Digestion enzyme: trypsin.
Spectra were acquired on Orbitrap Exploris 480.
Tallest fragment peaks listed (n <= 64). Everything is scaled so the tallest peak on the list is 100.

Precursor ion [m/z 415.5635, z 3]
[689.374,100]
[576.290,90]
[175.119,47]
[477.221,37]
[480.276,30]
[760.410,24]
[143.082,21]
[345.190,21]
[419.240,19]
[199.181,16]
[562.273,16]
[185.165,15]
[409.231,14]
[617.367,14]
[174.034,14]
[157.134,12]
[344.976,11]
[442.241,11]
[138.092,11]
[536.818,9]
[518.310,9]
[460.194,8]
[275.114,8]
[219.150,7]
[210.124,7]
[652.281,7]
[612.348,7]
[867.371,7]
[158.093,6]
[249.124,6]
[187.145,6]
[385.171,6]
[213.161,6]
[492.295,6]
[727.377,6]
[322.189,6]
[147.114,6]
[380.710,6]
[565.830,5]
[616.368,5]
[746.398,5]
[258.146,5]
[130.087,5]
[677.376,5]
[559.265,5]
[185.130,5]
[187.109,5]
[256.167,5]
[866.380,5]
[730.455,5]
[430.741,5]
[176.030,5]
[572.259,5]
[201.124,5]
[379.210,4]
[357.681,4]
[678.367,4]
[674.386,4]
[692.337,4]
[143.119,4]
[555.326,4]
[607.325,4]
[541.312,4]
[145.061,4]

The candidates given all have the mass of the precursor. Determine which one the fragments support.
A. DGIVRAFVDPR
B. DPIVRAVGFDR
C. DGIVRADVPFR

C, that is, DGIVRADVPFR.

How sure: 0.99
Peak identities:
145.061 a(2)
158.093 y(1)-NH3
175.119 y(1)
210.124 y(3)++
258.146 a(3)
322.189 y(2)
419.240 y(3)
430.741 y(7)++
442.241 int. VRAD
480.276 y(8)++
518.310 y(4)
536.818 y(9)++
541.312 b(5)
612.348 b(6)
727.377 b(7)